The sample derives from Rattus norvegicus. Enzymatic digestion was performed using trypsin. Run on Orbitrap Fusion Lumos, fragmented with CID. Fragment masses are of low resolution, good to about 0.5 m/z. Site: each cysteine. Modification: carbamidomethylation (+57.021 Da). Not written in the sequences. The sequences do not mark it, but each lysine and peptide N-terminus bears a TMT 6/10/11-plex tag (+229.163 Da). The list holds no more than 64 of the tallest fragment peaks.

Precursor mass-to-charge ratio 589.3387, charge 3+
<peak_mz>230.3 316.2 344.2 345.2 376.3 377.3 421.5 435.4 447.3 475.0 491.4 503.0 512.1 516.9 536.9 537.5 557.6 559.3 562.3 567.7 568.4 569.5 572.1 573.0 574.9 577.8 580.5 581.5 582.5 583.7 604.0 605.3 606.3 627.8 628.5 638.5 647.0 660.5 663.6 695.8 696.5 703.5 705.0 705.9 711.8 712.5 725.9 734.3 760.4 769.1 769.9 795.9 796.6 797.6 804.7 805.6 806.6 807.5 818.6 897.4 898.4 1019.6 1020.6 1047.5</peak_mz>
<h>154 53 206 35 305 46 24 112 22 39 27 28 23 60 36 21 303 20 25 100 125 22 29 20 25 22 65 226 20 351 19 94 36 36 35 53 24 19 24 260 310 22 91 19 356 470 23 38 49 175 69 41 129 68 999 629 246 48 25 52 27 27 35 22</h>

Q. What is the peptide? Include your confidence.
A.
- NPAKYENDK	0.99

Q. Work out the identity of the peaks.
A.
316.2: a1
344.2: b1
376.3: y1
377.3: y1 M+1
435.4: b4^2+
491.4: y2
516.9: b5^2+
581.5: b6^2+
583.7: prec-H2O^3+
605.3: y3
606.3: y3 M+1
627.8: y6^2+
638.5: b7^2+
663.6: y7^2+
695.8: b8^2+
711.8: y8^2+
734.3: y4
897.4: y5
898.4: y5 M+1

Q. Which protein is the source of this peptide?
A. Cytochrome b-c1 complex subunit 8 (Uqcrq, Q7TQ16), residues 74 to 82.

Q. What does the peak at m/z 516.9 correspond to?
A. Peak m/z 516.9 -> b5^2+: the first 5 residues (NPAKY), charge 2+.

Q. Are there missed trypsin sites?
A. Yes, 1: after K4.